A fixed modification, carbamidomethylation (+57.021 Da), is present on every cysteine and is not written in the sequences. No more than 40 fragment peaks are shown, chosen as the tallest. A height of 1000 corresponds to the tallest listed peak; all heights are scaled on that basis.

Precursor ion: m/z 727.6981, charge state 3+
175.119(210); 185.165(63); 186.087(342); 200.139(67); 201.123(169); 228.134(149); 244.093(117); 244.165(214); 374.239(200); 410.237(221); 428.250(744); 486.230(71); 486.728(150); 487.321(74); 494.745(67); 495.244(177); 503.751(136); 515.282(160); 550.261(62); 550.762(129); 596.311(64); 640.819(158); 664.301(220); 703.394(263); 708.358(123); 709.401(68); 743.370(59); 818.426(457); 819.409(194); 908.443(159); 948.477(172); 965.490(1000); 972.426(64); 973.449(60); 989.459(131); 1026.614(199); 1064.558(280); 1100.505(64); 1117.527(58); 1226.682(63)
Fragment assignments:
mz,ion
186.087,b2
200.139,int(QV-CO)
228.134,int(QV)
244.093,int(DQ)
244.165,y4^2
374.239,y3
428.250,int(KPTT)
486.230,b9-H2O^2
486.728,b9-NH3^2
487.321,y4
495.244,b9^2
550.261,b10-H2O^2
550.762,b10-NH3^2
596.311,b6-NH3
703.394,y6
743.370,b7-NH3
818.426,y7
948.477,y8-NH3
965.490,y8
972.426,b9-NH3
989.459,b9
1064.558,y9
1100.505,b10-NH3
1117.527,b10
Putative peptide: QGKPTTFNDQVFDSEINLK
ID confidence: probable
Lower-ranked matches: none
PTMs: none; Elemental formula: C96H149N25O33; Calculated mass: 2180.0750 Da; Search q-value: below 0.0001; Protein match: leucine--tRNA ligase (A0A7M7Q8K4); Species: Nasonia vitripennis; Residues the ladder does not order: Q1-G2, K3-D9, S14-E15, N17-K19

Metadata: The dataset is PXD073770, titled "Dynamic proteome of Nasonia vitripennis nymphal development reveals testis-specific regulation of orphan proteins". The origin of the sample is Nasonia vitripennis. Protein digestion was performed with trypsin. The instrument was Q Exactive HF.